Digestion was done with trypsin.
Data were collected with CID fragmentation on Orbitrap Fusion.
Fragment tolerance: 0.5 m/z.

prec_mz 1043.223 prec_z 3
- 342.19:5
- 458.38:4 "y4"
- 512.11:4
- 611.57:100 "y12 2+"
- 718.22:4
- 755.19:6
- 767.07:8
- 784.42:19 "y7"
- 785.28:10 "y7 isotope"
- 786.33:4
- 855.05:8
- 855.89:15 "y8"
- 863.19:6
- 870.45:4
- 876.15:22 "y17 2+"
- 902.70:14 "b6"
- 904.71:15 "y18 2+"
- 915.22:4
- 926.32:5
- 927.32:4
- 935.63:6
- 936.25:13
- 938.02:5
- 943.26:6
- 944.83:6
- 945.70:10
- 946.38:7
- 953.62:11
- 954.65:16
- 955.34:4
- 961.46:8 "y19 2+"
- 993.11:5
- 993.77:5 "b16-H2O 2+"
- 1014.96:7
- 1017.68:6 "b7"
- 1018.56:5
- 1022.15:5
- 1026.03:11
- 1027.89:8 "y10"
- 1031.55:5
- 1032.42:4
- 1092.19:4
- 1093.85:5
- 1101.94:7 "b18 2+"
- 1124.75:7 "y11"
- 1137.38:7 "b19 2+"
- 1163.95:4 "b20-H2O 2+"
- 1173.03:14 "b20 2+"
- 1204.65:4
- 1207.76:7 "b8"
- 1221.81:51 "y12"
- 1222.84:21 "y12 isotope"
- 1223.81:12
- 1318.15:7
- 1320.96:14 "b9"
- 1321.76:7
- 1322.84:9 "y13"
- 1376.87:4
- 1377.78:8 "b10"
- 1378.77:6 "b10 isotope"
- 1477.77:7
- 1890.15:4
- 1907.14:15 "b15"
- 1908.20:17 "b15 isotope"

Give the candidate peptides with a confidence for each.
(tmt)-VLVDVFDW(kyn)LGPDESTPPTAAPTQVALR
Match confidence: 0.90

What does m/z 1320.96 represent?
m/z 1320.96 is assigned as b9, that is, the first 9 residues (VLVDVFDWL), charge 1+.

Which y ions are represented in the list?
y4, y7, y8, y10, y11, y12, y13, y17, y18 and y19.

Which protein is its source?
Cell division cycle protein 123 (PAPYR_4889, A0ABQ8UIP7), residues 156 to 182.

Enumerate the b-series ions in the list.
b6, b7, b8, b9, b10, b15, b18, b19 and b20.